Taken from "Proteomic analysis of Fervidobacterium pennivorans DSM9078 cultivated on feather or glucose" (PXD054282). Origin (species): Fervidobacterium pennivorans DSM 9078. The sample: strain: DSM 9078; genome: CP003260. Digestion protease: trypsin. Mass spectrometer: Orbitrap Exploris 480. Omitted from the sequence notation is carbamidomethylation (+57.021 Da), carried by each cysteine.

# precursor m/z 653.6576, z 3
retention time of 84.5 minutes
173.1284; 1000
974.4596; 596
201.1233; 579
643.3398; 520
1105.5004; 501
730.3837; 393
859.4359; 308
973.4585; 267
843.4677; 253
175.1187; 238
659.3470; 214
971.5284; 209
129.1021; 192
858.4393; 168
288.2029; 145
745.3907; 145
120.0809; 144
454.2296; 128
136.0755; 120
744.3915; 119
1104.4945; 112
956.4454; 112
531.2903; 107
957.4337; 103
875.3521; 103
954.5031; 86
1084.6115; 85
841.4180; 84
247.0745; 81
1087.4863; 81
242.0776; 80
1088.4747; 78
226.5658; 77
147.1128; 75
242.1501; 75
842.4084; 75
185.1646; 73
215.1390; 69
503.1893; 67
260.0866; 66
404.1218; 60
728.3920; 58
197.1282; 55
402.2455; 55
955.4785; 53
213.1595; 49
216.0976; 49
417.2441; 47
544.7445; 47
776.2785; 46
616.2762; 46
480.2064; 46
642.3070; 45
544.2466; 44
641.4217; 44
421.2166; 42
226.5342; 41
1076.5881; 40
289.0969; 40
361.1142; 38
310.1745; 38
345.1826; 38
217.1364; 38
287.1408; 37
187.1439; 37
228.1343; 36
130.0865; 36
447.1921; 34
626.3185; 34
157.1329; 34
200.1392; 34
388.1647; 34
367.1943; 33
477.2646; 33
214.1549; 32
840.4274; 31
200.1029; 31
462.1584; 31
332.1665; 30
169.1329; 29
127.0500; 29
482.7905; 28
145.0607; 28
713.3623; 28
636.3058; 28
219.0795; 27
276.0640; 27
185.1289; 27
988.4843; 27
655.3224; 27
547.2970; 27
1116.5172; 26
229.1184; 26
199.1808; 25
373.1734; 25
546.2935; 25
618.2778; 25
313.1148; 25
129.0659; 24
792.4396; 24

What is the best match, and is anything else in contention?
GSDIDCQVIQIAQENLR, probability 99%

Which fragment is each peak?
127.05 b2-18, 145.06 b2, 175.12 y1, 242.08 b3-18, 260.09 b3, 288.20 y2, 373.17 b4, 388.16 CQV internal, 402.25 y3, 404.12 DCQ internal, 477.26 y8-18(2+), 503.19 DCQV internal, 531.29 y4, 659.35 y5, 713.36 y6-17, 730.38 y6, 843.47 y7, 875.35 b8, 954.50 y8-17, 971.53 y8, 1084.61 y9